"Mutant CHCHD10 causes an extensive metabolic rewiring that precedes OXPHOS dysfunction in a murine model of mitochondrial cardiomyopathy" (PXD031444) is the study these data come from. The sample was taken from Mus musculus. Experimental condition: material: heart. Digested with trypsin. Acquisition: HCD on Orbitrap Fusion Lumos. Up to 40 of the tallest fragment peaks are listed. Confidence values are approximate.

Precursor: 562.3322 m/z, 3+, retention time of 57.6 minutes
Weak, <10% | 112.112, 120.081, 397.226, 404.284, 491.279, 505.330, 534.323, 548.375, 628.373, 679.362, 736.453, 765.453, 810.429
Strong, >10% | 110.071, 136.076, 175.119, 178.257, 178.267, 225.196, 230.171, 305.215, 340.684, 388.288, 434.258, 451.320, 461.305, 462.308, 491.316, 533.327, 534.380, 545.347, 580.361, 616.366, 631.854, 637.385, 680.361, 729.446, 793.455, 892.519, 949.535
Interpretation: (tmtpro)-EVM(ox)IVGVGEK(tmtpro) 0.99
Modifications: a TMTpro tag on the N-terminus, oxidation on M3 and a TMTpro tag on K10; Theoretical neutral mass: 1683.9726 Da; Mass error: +1.3 ppm; Backbone bonds with an ion: 8 of 9; Source protein: ATP synthase F(1) complex subunit gamma, mitochondrial (Atp5f1c, Q91VR2); Observed mass: 1683.975 Da; Order not shown by the fragments: I4-V5
Fragment ions:
305.215  whole tag
434.258  b1
451.320  y1
505.330  a2
533.327  b2
580.361  y2
616.366  b3-CH4SO
637.385  y3
680.361  b3
729.446  b4-CH4SO
736.453  y4
892.519  b5
949.535  b6